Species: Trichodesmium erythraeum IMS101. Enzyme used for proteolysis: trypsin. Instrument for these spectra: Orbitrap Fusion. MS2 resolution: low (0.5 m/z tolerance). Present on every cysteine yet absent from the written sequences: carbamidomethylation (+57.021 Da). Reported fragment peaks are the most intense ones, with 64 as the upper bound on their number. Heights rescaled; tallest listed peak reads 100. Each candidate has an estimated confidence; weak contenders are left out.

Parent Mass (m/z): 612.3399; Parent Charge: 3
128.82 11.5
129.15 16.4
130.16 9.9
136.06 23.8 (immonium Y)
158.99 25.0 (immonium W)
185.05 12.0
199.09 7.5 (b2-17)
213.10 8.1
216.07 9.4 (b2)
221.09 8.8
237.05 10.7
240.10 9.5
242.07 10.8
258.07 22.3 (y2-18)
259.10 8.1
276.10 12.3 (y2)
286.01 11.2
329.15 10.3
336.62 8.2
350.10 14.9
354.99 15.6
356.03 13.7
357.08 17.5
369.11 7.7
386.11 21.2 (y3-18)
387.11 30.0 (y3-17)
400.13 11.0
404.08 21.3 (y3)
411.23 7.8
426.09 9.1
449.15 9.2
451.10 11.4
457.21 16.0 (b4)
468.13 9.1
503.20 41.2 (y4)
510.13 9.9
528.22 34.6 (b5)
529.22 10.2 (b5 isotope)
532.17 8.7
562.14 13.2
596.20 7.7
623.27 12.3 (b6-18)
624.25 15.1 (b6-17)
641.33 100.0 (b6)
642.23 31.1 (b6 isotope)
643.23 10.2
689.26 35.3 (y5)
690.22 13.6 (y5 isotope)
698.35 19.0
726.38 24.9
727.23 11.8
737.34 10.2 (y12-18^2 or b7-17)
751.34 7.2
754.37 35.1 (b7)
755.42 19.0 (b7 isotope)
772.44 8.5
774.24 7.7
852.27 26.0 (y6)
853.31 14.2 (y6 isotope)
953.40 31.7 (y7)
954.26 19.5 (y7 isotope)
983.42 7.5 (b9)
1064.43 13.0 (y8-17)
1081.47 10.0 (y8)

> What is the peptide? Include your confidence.
KSQLALIQTYWVQEK
Confidence: 0.99

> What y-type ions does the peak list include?
y2, y3, y4, y5, y6, y7 and y8.

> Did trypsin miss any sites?
The chain stayed uncut after K1, which makes 1.

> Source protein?
Porphobilinogen deaminase (hemC, Q10VY0), residues 16 to 30.